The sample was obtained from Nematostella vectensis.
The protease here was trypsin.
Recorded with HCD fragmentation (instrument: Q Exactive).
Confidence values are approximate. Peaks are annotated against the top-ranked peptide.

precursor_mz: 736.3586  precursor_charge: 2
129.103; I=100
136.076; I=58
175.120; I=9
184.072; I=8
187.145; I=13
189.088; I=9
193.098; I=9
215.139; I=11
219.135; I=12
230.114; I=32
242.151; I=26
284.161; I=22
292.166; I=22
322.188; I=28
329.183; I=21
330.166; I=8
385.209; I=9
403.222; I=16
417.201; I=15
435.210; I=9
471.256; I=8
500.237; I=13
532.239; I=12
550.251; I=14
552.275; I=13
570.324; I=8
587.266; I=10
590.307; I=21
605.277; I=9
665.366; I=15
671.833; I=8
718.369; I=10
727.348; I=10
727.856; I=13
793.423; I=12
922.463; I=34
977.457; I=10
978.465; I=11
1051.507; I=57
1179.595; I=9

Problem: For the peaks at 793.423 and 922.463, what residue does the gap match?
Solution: The peaks are 129.040 apart, matching glutamate (E) with residue mass 129.043.

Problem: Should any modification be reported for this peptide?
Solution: Yes, it is modified: acetylation on the N-terminus.

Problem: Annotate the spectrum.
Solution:
y1	175.120
y2	322.188
y4	552.275
y5	665.366
y6	793.423
y7	922.463
y8	1051.507
y9	1179.595
y9++	590.307
y10++	671.833
b4	550.251
b4-H2O	532.239
parent-H2O++	727.348
parent-NH3++	727.856
int(LT-CO)	187.145
int(LT)	215.139
int(QL)	242.151
int(YK)	292.166
int(EEQL)	500.237
immonium Y	136.076

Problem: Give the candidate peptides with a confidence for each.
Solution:
  (+42.01)-SYKEEQLTEFR - 99%